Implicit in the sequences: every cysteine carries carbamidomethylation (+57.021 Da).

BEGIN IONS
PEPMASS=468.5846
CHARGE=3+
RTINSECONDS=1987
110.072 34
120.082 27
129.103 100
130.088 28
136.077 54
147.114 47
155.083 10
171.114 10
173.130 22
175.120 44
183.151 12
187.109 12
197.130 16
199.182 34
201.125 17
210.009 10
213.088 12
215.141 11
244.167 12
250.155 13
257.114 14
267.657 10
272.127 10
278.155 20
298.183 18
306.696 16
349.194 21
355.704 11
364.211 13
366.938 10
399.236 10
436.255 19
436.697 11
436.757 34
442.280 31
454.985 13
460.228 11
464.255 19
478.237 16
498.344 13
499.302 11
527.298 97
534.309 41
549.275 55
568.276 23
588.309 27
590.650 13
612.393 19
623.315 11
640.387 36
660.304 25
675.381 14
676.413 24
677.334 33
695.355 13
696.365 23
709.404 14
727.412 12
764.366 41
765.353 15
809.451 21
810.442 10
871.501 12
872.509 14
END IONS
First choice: LREQLSQAEAMK
Est. probability: 99%
Modifications: none | Elemental formula: C58H102N18O20S | Precursor error: +5.8 ppm | Protein match: Kinesin-like protein KIF13A (KIF13A, Q9H1H9) | Protein's organism: Homo sapiens
Identified fragments:
* 129.103 = y1-H2O
* 130.088 = y1-NH3
* 147.114 = y1
* 272.127 = int(AEA)
* 278.155 = y2
* 349.194 = y3
* 364.211 = b6^2
* 399.236 = b3
* 460.228 = y4-H2O
* 478.237 = y4
* 499.302 = a4
* 527.298 = b4
* 549.275 = y5
* 640.387 = b5
* 660.304 = y6-NH3
* 677.334 = y6
* 709.404 = b6-H2O
* 727.412 = b6
* 764.366 = y7

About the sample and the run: Organism: Homo sapiens. Digest: trypsin. Fragmentation: HCD.